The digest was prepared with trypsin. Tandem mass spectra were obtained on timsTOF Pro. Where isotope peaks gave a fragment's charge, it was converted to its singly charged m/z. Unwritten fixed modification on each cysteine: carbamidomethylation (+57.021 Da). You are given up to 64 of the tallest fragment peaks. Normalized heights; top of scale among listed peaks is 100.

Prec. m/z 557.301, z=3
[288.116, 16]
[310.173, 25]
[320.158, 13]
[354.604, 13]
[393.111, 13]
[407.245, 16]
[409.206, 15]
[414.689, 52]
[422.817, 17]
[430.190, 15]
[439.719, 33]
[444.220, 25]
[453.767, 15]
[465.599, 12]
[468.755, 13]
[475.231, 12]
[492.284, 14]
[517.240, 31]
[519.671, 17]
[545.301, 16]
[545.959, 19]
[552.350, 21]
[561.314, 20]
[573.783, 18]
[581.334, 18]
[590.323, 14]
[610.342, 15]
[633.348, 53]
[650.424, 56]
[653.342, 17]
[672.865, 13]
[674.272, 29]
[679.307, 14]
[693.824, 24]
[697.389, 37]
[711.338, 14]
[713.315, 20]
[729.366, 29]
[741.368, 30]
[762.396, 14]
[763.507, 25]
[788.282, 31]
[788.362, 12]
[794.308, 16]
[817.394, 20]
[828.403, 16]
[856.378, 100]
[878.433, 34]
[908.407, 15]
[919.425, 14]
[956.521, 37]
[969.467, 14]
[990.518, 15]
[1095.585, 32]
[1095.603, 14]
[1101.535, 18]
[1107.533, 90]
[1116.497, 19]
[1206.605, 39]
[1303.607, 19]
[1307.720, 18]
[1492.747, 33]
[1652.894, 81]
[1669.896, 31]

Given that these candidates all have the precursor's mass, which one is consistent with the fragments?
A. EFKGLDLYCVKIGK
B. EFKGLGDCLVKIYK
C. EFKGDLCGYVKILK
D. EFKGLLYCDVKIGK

B, EFKGLGDCLVKIYK. b and y ion matches: 4 for A, 7 for B, 4 for C and 4 for D.

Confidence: near certain
Matched peaks: y2 at 310.173 | b4-H2O at 444.220 | y11^2 at 633.348 | y5 at 650.424 | y12^2 at 697.389 | b7-H2O at 729.366 | b13^2 at 762.396 | y6 at 763.507 | y9 at 1095.585 | b10-H2O at 1101.535 | prec at 1669.896